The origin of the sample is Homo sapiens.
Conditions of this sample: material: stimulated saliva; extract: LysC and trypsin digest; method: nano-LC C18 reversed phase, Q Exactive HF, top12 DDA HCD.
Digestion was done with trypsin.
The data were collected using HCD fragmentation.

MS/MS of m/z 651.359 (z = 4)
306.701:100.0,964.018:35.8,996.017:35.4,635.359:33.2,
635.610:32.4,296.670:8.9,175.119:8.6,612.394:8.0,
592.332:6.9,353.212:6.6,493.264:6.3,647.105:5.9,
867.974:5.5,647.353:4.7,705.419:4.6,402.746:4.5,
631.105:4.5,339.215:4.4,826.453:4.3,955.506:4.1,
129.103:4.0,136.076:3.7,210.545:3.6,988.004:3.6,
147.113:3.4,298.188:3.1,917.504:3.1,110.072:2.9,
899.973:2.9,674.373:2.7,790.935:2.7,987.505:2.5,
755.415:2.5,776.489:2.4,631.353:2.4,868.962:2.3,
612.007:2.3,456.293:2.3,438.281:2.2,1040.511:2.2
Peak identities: 175.12: y1 +R | 612.39: y5 | 306.70: y5^2 | 755.42: y13^2 | 790.94: y14^2 +A | 826.45: y15^2 +A | 899.97: y16^2 +M(ox) | 493.26: b4 | 592.33: b5 +V | 296.67: b5^2 | 705.42: b6 +I | 353.21: b6^2 | 402.75: b7^2 +V | 996.02: b18^2 | 298.19: y5-NH3^2 | 867.97: y16-CH4SO^2 | 987.51: b18-NH3^2 | 635.36: prec-CH4SO^4 | 647.11: prec-NH3^4 | 438.28: int. PALR | 110.07: H immonium | 635.61: prec-CH4SO^4 13C | 647.35: prec-NH3^4 13C | 988.00: b18-NH3^2 13C
Proposed peptide: QRAHVIVM(ox)AATNRPNSIDPALRR
Confidence: 0.90
Formula: C109H188N40O32S
Calculated mass: 2601.4034 Da
Matched intensity: 78%
Cleavages seen: 9 of 22
Taxon: Homo sapiens
Order not fixed by the main ion series: Q1-H4, T11-D18, P19-R22